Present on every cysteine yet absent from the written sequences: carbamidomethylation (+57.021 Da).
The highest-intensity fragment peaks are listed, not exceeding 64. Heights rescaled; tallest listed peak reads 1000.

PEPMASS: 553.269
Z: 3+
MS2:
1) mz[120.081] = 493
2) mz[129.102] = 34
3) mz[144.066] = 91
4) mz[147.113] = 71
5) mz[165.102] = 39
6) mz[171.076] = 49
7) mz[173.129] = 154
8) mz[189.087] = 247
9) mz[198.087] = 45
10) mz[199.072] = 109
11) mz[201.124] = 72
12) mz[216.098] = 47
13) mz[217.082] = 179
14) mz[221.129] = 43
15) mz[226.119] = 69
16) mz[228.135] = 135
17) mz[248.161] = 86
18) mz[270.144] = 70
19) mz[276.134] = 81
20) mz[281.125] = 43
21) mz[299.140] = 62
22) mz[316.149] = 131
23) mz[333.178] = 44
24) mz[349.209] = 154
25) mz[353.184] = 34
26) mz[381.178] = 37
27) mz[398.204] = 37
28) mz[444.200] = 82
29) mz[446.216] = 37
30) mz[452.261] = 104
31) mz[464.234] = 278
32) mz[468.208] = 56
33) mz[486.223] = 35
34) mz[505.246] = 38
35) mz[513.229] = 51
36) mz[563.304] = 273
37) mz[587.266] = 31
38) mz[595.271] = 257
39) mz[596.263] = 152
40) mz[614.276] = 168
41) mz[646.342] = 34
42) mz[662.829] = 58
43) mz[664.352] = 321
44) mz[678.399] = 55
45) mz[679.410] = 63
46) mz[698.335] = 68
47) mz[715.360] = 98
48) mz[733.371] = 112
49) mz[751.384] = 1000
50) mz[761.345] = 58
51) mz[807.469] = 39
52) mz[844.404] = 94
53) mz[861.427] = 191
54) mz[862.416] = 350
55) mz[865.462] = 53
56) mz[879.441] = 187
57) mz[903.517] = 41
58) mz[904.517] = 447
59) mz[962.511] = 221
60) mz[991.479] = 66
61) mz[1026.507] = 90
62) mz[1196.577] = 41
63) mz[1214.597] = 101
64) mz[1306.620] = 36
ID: DTVQSTFQSTVDTTK
Est. probability: 0.99
Could also be: n/a
Mods: none; Monoisotopic mass: 1656.7843 Da; Backbone bonds with an ion: 12 of 14; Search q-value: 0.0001; Measured neutral mass: 1656.785 Da
Peaks accounted for:
120.08 imm F
129.10 y1-H2O
147.11 y1
173.13 TV-CO internal
189.09 a2
198.09 QS-H2O internal
199.07 b2-H2O
201.12 TV internal
216.10 QS internal
217.08 b2
228.14 VQ internal
248.16 y2
276.13 FQ internal
316.15 b3
349.21 y3
464.23 y4
505.25 y9-NH3^2
513.23 b5-H2O
563.30 y5
614.28 b6-H2O
646.34 y6-H2O
662.83 y12-H2O^2
664.35 y6
733.37 y7-H2O
751.38 y7
761.35 b7-H2O
861.43 y8-H2O
862.42 y8-NH3
879.44 y8
1026.51 y9
1196.58 y11-H2O
1214.60 y11

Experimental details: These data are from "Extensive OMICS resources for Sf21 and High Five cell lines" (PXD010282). Species in the dataset: Spodoptera frugiperda and Trichoplusia ni. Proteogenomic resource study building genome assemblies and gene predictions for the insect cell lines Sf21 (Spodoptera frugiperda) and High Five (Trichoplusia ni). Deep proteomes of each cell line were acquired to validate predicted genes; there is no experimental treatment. Experimental condition: strain: High Five; material: cells; extract: tryptic peptides, high pH reversed-phase prefractionated; method: MaxQuant Andromeda peak list, HCD FTMS. Enzyme used for proteolysis: trypsin. The peak lists were processed by MaxQuant, which moves fragments of known charge to their 1+ m/z.